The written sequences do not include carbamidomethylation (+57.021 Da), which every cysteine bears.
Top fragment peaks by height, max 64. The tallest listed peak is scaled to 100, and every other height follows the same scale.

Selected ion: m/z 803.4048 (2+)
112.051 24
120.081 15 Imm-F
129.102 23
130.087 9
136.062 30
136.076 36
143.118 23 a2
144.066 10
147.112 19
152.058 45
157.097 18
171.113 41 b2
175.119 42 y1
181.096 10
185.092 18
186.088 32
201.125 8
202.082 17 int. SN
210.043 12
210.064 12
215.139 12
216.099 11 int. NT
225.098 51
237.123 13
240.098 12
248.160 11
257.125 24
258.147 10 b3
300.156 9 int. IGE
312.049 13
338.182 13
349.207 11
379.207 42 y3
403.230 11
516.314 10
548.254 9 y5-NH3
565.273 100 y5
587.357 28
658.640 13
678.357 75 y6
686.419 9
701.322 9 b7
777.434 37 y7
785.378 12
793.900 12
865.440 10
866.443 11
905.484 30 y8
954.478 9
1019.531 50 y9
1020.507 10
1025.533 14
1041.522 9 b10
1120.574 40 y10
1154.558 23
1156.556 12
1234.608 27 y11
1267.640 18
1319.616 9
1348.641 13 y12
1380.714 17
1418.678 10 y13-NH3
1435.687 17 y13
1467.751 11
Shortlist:
1) VASNNTNQVIGEGFR [99%]
PTMs: none
Elemental formula: C67H108N22O24
Monoisotopic mass: 1604.7907 Da
Precursor mass error: +2.7 ppm
Share of listed intensity explained: 47%
Bonds covered: 11 of 14
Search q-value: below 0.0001
Measured neutral mass: 1604.795 Da

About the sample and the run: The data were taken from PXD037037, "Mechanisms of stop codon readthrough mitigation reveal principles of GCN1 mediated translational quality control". The study covers Caenorhabditis elegans and Homo sapiens. For digestion, trypsin was used. For these measurements the instrument was Q Exactive HF and fragmentation was done by HCD.